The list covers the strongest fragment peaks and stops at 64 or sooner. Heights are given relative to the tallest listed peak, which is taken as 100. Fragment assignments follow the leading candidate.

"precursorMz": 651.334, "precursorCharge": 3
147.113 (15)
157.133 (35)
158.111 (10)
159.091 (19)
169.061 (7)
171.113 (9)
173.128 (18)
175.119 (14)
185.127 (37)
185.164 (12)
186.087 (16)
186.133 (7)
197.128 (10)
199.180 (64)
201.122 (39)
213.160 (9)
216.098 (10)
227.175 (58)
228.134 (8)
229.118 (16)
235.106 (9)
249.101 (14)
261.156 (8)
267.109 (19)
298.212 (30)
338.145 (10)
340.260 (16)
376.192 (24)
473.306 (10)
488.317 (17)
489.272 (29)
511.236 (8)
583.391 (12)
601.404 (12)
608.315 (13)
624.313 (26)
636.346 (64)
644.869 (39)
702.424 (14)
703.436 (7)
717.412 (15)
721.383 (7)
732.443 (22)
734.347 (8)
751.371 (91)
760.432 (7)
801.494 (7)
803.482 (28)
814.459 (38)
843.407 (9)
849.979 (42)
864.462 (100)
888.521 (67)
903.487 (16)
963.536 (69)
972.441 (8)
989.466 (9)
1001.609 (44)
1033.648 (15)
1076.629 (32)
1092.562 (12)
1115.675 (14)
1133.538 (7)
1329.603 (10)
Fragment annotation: 175.119 y1 +R, 376.192 y3 +NS, 489.272 y4 +L, 636.346 y5 +F, 751.371 y6 +D, 864.462 y7 +L, 963.536 y8 +V, 1092.562 y9 +E, 186.087 b2 +AN, 989.466 b10, 734.347 y6-NH3, 169.061 b2-NH3, 843.407 b9-NH3, 972.441 b10-NH3
Possible identities:
#1 ANAGALTNFEVLDFLNSR (prob. 99%)
Theoretical neutral mass: 1950.9799 Da
Bond coverage: 9 of 17
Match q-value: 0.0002
Order not fixed by the main ion series: A1-N2, A3-F9, N16-S17

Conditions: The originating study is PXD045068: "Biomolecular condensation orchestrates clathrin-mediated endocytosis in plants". The sample was sourced from Arabidopsis thaliana. Recorded for this sample: strain: PSB-D; material: cell suspension culture. enzyme=trypsin. Recorded on Q Exactive.